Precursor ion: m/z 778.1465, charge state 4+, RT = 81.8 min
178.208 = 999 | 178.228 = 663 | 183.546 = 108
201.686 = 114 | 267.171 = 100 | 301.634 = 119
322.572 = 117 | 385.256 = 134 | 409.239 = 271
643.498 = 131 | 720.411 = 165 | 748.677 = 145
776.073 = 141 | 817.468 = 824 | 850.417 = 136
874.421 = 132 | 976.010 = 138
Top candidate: EAAENSLVAYK(gg)AASDIAMTELPPTHPIR
Confidence: low
Measured neutral mass: 3108.557 Da
Assigned peaks: 385.256 [y3] | 409.239 [y7 2+] | 720.411 [y6] | 817.468 [y7] | 874.421 [b16 2+]

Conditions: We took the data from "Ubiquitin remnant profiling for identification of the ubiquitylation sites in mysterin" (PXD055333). The sample material stems from Homo sapiens. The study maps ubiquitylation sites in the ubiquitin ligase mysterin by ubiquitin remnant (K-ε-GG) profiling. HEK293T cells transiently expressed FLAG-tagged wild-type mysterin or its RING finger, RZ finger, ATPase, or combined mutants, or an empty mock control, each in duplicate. The sample: strain: HEK293T; material: cells; genotype: mysterin RING finger and RZ finger mutant (H4014N/H4509A) overexpression; extract: K-ε-GG ubiquitin remnant peptide enrichment. Peptides were generated by digestion with trypsin. Tandem mass spectra were obtained on Orbitrap Fusion Lumos by means of HCD fragmentation.